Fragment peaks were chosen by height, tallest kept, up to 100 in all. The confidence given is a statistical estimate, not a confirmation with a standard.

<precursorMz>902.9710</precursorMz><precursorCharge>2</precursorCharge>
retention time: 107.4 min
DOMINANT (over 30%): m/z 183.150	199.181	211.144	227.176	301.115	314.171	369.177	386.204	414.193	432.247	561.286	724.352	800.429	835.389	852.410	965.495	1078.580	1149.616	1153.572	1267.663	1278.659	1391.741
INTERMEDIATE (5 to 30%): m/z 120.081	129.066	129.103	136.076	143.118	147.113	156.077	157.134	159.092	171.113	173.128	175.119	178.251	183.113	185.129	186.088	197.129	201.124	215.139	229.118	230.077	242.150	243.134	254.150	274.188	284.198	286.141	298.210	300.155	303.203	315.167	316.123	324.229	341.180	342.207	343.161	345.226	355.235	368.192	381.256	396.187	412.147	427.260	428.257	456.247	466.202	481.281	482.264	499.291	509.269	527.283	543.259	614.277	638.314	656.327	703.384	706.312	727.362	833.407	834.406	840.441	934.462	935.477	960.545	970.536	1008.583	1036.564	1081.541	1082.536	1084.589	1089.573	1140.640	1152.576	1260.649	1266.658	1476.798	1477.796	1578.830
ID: AGGDLLEALIQYEEGVK
Match probability: 0.99
Formula: C80H129N19O28; Calculated monoisotopic mass: 1803.9254 Da; Explained intensity: 54%; Backbone bonds with an ion: 14 of 16; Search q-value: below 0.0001; Order not shown by the fragments: A1-G2, G15-V16
Ions assigned: {"129.07": "b2", "129.10": "y1-18", "136.08": "imm. Y", "147.11": "y1", "157.13": "int(AL-28)", "185.13": "int(AL)", "186.09": "b3", "199.18": "int(LL-28)", "201.12": "int(DL-28)", "215.14": "int(LE-28)", "227.18": "int(LL)", "229.12": "int(DL)", "230.08": "int(GGD)", "242.15": "int(IQ)", "243.13": "int(LE)", "286.14": "int(GDL)", "298.21": "int(ALI)", "301.12": "b4", "303.20": "y3", "314.17": "int(LEA)", "343.16": "int(GGDL)", "355.24": "int(LIQ)", "396.19": "b5-18", "432.25": "y4", "499.29": "a6", "509.27": "b6-18", "527.28": "b6", "561.29": "y5", "638.31": "b7-18", "656.33": "b7", "724.35": "y6", "727.36": "b8", "834.41": "y7-18", "835.39": "y7-17", "840.44": "b9", "852.41": "y7", "965.50": "y8", "1078.58": "y9", "1149.62": "y10", "1260.65": "y11-18", "1278.66": "y11", "1391.74": "y12"}

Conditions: The sample is from Moorella thermoacetica ATCC 39073. Sample conditions: strain: ATCC 39073. enzyme=trypsin. Data were collected with HCD fragmentation on Orbitrap Fusion Lumos.